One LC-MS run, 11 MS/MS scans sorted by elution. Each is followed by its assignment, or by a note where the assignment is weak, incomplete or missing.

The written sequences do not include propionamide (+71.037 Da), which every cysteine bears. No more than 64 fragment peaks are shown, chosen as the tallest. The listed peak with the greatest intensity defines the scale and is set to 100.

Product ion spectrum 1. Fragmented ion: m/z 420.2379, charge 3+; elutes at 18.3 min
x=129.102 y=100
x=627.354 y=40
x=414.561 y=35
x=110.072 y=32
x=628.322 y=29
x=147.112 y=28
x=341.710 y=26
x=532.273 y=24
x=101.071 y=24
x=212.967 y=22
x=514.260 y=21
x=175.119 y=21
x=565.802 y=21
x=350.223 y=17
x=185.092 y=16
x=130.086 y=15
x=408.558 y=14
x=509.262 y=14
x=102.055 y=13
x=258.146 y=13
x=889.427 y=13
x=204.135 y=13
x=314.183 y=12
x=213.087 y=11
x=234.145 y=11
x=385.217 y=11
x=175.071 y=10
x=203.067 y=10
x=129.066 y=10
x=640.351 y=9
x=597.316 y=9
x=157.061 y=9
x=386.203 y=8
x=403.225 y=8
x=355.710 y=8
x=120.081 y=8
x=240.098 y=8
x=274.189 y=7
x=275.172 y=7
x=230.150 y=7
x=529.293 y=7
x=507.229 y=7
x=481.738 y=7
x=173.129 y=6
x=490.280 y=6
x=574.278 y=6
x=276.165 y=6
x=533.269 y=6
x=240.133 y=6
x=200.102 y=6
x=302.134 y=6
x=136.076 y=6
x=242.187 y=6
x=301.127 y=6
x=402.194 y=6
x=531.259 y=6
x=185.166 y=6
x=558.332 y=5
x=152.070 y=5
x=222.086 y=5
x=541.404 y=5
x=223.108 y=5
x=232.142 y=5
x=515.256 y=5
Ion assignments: 147.112 = y1 +K; 275.172 = y2 +Q; 403.225 = y3 +Q; 532.273 = y4 +E; 889.427 = y7 +DEL; 509.262 = y8 2+ +K; 565.802 = y9 2+ +L; 242.187 = b2 +KL; 129.102 = y1-H2O; 130.086 = y1-NH3; 258.146 = y2-NH3; 385.217 = y3-H2O; 386.203 = y3-NH3; 514.260 = y4-H2O; 627.354 = y5-H2O; 628.322 = y5-NH3; 597.316 = b5-NH3; 355.710 = b6-NH3 2+; 414.561 = precursor-NH3 3+; 101.071 = imm(Q); 102.055 = imm(E)
Assignment: KLKDELEQQK
Match probability: 0.99
Not ruled out: none found
Precursor error: -0.8 ppm
Bond coverage: 7 of 9
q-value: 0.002
Neutral mass: 1257.692 Da
Residues the ladder does not order: D4-L6

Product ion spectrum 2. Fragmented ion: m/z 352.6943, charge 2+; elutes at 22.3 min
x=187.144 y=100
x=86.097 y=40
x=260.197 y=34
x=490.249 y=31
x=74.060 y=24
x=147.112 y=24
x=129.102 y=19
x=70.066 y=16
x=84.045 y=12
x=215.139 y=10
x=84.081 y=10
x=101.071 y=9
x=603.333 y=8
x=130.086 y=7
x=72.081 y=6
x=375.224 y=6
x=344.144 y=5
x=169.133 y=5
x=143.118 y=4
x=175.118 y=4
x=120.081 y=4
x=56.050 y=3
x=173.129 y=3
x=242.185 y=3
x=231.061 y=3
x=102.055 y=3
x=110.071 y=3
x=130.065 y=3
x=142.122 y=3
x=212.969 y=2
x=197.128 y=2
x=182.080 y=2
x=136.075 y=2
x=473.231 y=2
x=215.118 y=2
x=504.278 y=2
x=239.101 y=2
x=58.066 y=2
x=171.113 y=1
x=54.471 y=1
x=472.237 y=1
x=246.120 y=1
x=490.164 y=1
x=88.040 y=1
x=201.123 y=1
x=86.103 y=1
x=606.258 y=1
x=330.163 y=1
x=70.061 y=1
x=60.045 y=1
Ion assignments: no assignments
Assignment: unidentified
Neutral mass: 703.374 Da

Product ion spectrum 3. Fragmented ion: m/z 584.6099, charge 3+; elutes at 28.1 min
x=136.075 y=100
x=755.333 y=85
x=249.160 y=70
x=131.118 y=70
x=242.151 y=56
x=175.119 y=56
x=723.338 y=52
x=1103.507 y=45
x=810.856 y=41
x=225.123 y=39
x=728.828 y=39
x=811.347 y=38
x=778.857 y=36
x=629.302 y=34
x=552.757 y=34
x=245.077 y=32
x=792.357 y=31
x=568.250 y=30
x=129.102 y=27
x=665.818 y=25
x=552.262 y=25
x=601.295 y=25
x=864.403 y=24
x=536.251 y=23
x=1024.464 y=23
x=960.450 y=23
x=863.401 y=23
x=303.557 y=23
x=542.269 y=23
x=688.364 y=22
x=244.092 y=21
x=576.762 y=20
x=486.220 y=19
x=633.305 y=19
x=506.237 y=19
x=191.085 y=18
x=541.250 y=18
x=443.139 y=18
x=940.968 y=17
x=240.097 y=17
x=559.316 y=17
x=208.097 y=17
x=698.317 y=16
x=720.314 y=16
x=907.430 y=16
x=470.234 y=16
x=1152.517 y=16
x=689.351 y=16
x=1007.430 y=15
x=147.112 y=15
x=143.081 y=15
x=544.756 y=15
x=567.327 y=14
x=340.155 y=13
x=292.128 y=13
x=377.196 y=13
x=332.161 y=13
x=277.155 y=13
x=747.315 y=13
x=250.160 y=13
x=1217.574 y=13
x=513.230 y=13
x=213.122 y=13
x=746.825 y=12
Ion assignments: no assignments
Assignment: unidentified
Neutral mass: 1750.808 Da

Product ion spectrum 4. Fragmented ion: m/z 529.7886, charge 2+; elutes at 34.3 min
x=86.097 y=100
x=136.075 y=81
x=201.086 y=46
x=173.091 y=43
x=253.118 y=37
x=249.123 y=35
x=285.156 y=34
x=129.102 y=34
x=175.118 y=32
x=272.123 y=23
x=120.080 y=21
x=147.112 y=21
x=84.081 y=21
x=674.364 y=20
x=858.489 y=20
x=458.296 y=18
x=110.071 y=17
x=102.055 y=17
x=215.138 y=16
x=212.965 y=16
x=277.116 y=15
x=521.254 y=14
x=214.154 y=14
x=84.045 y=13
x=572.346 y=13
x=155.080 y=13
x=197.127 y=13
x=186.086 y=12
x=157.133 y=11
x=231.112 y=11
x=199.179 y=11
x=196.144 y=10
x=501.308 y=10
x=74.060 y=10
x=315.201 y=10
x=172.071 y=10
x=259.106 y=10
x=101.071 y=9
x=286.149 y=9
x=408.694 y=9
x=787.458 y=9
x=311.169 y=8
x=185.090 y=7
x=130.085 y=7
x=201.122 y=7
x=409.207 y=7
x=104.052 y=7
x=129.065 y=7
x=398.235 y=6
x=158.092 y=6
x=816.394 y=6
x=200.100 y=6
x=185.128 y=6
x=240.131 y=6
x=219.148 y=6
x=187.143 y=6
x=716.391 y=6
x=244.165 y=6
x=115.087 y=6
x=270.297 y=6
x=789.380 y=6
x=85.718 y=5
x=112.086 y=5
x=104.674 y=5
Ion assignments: 147.112 = y1 +K; 458.296 = y4 +PLT; 674.364 = y6 +SE; 787.458 = y7 +L; 858.489 = y8 +A; 201.086 = b2 +AE; 272.123 = b3 +A; 129.102 = y1-H2O; 130.085 = y1-NH3; 173.091 = a2; 74.060 = imm(T); 84.045 = imm(E-H2O); 84.081 = imm(K-NH3); 86.097 = imm(L/I); 102.055 = imm(E)
Assignment: AEALSEPLTK
Match probability: 0.80
Not ruled out: none found
Neutral mass: 1057.563 Da

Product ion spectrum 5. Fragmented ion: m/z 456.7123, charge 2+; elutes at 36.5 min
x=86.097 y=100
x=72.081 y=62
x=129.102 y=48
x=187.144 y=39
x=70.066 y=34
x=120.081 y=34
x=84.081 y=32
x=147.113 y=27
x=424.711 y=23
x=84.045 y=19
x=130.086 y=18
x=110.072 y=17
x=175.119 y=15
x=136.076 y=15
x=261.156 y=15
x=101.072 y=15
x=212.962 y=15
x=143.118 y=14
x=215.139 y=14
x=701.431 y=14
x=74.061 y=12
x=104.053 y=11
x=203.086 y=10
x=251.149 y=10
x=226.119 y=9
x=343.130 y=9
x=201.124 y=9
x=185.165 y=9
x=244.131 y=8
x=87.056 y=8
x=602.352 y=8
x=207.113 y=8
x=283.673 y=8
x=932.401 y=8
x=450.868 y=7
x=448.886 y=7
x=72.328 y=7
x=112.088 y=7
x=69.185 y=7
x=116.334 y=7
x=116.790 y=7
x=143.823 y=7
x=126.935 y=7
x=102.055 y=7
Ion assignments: no assignments
Assignment: unidentified
Neutral mass: 911.410 Da

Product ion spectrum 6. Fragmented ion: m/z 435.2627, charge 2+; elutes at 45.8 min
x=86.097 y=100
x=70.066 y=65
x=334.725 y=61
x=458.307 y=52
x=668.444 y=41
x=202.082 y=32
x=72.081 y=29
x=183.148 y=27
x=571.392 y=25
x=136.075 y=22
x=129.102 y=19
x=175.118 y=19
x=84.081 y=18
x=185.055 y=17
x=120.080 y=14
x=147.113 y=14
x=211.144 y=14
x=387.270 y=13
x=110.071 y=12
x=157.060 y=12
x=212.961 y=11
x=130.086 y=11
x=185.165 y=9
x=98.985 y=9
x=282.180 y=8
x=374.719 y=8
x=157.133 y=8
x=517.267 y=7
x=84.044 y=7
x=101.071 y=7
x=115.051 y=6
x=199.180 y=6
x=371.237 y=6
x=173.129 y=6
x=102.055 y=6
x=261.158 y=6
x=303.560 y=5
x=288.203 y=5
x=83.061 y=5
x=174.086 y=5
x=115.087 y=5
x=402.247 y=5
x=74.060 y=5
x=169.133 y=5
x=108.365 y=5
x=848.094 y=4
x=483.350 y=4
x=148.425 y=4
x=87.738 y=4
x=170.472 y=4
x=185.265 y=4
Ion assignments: 175.118 = y1 +R; 288.203 = y2 +L; 387.270 = y3 +V; 458.307 = y4 +A; 571.392 = y5 +L; 668.444 = y6 +P; 334.725 = y6 2+; 202.082 = b2 +SN; 185.055 = b2-NH3; 174.086 = a2; 183.148 = int. PL-CO; 211.144 = int. PL; 282.180 = int. PLA; 70.066 = imm(P); 72.081 = imm(V); 86.097 = imm(L/I)
Assignment: SNPLAVLR
Match probability: 0.95
Not ruled out: none found
Precursor error: -2.5 ppm
Bond coverage: 6 of 7
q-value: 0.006
Protein: (Lyso)-N-acylphosphatidylethanolamine lipase (ABHD4, Q5EA59)
Neutral mass: 868.511 Da
Residues the ladder does not order: S1-N2

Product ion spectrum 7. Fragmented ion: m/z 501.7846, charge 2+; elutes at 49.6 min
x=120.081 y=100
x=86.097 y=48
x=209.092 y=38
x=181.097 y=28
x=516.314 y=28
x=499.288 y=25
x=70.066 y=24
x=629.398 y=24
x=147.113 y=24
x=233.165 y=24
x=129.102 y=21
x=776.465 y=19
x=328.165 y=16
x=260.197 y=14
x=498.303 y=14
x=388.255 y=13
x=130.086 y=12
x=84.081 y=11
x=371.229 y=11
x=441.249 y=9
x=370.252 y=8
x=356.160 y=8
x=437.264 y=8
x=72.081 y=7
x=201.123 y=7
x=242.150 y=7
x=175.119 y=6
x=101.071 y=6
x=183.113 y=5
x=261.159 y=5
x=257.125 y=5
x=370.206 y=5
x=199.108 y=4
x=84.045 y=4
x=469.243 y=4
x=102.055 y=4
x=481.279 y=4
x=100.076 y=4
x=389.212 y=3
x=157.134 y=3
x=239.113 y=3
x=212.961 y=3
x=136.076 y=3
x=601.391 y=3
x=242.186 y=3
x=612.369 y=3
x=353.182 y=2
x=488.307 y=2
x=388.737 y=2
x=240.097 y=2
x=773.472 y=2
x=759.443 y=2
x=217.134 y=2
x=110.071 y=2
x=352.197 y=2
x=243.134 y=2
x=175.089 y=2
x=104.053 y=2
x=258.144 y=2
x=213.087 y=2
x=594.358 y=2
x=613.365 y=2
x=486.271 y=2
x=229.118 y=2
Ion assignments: 147.113 = y1 +K; 260.197 = y2 +L; 388.255 = y3 +Q; 516.314 = y4 +Q; 629.398 = y5 +L; 776.465 = y6 +F; 388.737 = y6 2+; 437.264 = y7 2+ +P; 129.102 = y1-H2O; 130.086 = y1-NH3; 242.186 = y2-H2O; 371.229 = y3-NH3; 498.303 = y4-H2O; 499.288 = y4-NH3; 612.369 = y5-NH3; 759.443 = y6-NH3; 209.092 = b2-H2O; 356.160 = b3-H2O; 469.243 = b4-H2O; 102.055 = a1; 199.108 = a2; 233.165 = int. FL-CO; 242.150 = int. LQ; 257.125 = int. QQ; 261.159 = int. FL; 370.206 = int. LQQ; 486.271 = int. PFLQ; 70.066 = imm(P); 84.045 = imm(E-H2O); 84.081 = imm(K-NH3); 86.097 = imm(L/I); 101.071 = imm(Q); 120.081 = imm(F)
Assignment: EPFLQQLK
Match probability: 0.99
Not ruled out: none found
Precursor error: +0.1 ppm
Bond coverage: 7 of 7
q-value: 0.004
Protein: Eukaryotic translation initiation factor 3 subunit L (EIF3L, Q3ZCK1)
Neutral mass: 1001.555 Da
Residues the ladder does not order: none

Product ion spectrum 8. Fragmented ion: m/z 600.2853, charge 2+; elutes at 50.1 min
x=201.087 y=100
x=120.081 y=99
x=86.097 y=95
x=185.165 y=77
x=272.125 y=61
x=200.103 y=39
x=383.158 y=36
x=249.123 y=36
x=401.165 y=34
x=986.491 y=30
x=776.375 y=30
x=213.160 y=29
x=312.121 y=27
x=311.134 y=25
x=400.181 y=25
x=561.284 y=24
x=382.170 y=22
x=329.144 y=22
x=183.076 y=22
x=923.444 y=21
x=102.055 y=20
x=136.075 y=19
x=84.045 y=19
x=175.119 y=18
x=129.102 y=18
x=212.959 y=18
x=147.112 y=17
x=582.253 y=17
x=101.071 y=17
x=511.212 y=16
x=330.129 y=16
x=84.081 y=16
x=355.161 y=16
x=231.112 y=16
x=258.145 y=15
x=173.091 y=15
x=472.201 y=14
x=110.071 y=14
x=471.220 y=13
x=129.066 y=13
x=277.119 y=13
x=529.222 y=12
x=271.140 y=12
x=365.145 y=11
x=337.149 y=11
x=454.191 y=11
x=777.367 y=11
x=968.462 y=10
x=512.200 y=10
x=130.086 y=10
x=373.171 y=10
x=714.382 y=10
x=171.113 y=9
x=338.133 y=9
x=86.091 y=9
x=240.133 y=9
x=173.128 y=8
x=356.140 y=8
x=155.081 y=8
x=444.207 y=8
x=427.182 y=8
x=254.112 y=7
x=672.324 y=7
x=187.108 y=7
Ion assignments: 147.112 = y1 +K; 561.284 = y5; 776.375 = y7 +SQ; 923.444 = y8 +F; 277.119 = b2 +EF; 511.212 = b4 +FS; 129.102 = y1-H2O; 130.086 = y1-NH3; 258.145 = y2-H2O; 672.324 = y6-NH3; 102.055 = a1; 249.123 = a2; 84.045 = imm(E-H2O); 84.081 = imm(K-NH3); 86.097 = imm(L/I); 101.071 = imm(Q); 120.081 = imm(F)
Assignment: EFFSQGDLEK
Match probability: 0.70
Not ruled out: none found
Neutral mass: 1198.556 Da

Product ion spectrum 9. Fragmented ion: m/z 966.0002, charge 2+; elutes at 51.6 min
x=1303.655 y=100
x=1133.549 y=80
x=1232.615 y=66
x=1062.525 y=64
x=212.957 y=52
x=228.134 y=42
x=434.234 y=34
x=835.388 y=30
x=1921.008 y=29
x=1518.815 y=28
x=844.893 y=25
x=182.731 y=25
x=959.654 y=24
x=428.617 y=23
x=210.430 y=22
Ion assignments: 434.234 = y4; 835.388 = y8; 1133.549 = y11 +ANI; 1232.615 = y12 +V; 1303.655 = y13 +A; 228.134 = b2 +VQ
Assignment: VQNATLAVANITNADSATR with an M+1 precursor
Match probability: 0.90
Not ruled out: none found
Bond coverage: 6 of 18
Neutral mass: 1929.986 Da (M+1 peak)
Residues the ladder does not order: V1-Q2, N3-L6, A9-I11, T12-D15, S16-R19

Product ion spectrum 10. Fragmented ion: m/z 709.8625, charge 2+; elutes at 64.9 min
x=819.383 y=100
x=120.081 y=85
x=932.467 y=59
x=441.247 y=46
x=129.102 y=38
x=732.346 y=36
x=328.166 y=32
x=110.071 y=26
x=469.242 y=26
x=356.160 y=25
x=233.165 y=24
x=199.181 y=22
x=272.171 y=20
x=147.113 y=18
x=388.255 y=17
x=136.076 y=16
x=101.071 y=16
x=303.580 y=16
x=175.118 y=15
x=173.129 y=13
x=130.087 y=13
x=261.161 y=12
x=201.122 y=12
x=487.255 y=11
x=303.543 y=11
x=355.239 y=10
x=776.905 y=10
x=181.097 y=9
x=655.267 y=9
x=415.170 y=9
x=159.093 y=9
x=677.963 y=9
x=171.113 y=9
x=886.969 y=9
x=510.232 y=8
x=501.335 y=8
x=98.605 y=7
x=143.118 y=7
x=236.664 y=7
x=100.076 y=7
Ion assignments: 147.113 = y1 +K; 388.255 = y4 +GAL; 732.346 = y8; 819.383 = y9 +S; 932.467 = y10 +L; 487.255 = b4; 129.102 = y1-H2O; 130.087 = y1-NH3; 356.160 = b3-H2O; 469.242 = b4-H2O; 173.129 = int. LS-CO; 201.122 = int. LS; 233.165 = int. FL-CO; 261.161 = int. FL; 120.081 = imm(F)
Assignment: EPFLLSGGDDGALK
Match probability: 0.90
Not ruled out: none found
Precursor error: +1.1 ppm
Bond coverage: 5 of 13
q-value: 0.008
Protein: Glutamate-rich WD repeat-containing protein 1 (GRWD1, Q1JQD2)
Neutral mass: 1417.710 Da
Residues the ladder does not order: E1-L4, G7-D10, G11-L13

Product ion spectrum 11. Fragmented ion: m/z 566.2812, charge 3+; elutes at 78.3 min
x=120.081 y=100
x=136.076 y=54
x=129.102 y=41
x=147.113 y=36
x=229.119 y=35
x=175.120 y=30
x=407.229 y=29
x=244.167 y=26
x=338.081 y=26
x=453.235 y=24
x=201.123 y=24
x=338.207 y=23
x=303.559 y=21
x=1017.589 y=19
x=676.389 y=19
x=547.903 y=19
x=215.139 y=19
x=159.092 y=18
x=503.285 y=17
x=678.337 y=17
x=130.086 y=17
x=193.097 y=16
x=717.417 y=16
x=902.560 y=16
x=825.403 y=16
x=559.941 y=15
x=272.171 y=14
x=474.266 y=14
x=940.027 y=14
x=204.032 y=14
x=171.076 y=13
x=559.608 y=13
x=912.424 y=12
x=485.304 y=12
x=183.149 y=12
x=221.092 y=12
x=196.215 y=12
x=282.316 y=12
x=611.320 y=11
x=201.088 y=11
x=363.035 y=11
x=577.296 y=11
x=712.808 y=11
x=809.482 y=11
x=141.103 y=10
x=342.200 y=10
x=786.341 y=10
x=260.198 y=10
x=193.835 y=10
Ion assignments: no assignments
Assignment: unknown
Neutral mass: 1695.822 Da

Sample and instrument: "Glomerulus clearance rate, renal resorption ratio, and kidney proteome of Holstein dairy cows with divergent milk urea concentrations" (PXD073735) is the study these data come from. The sample originates from Bos taurus. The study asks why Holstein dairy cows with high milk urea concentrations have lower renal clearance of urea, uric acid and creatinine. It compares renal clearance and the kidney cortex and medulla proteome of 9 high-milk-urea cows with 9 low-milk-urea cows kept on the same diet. Experimental condition: strain: German Holstein; material: kidney cortex and medulla; medium: total mixed ration, 15% crude protein. The proteins were cleaved with trypsin. Measurements were performed with Q Exactive HF as the instrument.